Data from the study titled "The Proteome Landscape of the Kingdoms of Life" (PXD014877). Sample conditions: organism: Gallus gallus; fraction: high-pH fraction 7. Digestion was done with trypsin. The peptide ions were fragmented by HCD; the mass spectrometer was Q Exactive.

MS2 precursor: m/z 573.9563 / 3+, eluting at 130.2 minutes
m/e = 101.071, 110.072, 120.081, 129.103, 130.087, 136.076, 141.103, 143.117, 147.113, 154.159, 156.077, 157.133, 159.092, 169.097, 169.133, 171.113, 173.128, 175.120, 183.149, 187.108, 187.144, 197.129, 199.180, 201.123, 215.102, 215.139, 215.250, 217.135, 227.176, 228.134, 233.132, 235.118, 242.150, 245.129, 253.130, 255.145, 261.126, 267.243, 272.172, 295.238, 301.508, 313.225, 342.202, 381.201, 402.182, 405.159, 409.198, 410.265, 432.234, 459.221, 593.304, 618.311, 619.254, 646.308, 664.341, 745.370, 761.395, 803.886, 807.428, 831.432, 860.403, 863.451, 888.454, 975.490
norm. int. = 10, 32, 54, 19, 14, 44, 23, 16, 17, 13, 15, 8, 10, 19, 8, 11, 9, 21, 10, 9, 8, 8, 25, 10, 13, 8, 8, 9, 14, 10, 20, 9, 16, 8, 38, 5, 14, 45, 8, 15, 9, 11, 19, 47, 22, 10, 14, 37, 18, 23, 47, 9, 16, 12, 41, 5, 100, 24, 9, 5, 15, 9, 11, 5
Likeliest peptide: LQC[Carbamidomethyl]PFVDVPAGTYPR
Posterior probability: 0.99
Modified residues: carbamidomethylation on C3
Chemical formula: C78H118N20O22S
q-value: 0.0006
Identified fragments: 175.120: y1, 272.172: y2, 593.304: y5, 664.341: y6, 761.395: y7, 381.201: y7^2, 975.490: y9, 803.886: y14^2, 242.150: b2, 402.182: b3, 646.308: b5, 745.370: b6, 860.403: b7, 255.145: y2-17, 618.311: a5, 405.159: int(C[Carbamidomethyl]PF), 459.221: int(PFVD), 101.071: imm(Q), 120.081: imm(F), 136.076: imm(Y)